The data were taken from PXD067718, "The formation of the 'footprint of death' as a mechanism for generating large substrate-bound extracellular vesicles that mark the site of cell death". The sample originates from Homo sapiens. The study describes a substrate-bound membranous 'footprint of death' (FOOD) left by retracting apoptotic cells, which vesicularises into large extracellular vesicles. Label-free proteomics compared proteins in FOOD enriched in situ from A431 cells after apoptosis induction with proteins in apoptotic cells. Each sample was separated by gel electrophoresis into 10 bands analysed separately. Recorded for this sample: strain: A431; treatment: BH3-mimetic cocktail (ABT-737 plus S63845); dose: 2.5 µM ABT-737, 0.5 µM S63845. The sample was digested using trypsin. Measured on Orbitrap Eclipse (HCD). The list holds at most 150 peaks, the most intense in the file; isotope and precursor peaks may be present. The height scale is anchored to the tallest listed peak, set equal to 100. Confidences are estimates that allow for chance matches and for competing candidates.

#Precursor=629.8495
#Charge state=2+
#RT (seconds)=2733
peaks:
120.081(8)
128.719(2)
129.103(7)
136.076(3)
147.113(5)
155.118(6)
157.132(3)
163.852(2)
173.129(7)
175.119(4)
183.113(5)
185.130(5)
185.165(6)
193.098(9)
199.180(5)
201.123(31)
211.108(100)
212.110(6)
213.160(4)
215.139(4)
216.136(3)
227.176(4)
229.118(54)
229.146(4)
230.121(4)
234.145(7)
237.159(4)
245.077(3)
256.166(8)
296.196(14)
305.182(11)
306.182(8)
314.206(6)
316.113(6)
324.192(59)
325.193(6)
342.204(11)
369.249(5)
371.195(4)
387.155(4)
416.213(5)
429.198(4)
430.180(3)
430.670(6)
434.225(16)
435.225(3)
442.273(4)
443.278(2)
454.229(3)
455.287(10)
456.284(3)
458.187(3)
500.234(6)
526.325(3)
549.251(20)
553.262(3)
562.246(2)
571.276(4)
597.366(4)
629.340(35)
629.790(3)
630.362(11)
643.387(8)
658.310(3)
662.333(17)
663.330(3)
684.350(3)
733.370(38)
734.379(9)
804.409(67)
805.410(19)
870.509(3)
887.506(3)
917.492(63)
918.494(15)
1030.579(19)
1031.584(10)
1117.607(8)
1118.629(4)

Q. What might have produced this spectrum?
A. [+42.0106]-VSILAAIDEASK
Conf.: strong

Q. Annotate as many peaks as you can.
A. 129.10 is y1-H2O, 147.11 is y1, 157.13 is LA-CO internal, 185.13 is LA internal, 199.18 is IL-CO internal, 201.12 is a2, 211.11 is b2-H2O, 212.11 is b2-H2O M+1, 216.14 is y2-H2O, 227.18 is IL internal, 229.12 is b2, 230.12 is b2 M+1, 234.15 is y2, 245.08 is DE internal, 256.17 is LAA internal, 305.18 is y3, 314.21 is a3, 316.11 is DEA internal, 324.19 is b3-H2O, 325.19 is b3-H2O M+1, 342.20 is b3, 369.25 is ILAA internal, 371.20 is AAID internal, 416.21 is y4-H2O, 429.20 is AIDE internal, 434.23 is y4, 435.23 is y4 M+1, 455.29 is b4, 526.33 is b5, 549.25 is y5, 597.37 is b6, 662.33 is y6, 663.33 is y6 M+1, 733.37 is y7, 734.38 is y7 M+1, 804.41 is y8, 805.41 is y8 M+1, 917.49 is y9, 918.49 is y9 M+1, 1030.58 is y10, 1031.58 is y10 M+1, 1117.61 is y11

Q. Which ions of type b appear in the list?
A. b2, b3, b4, b5 and b6.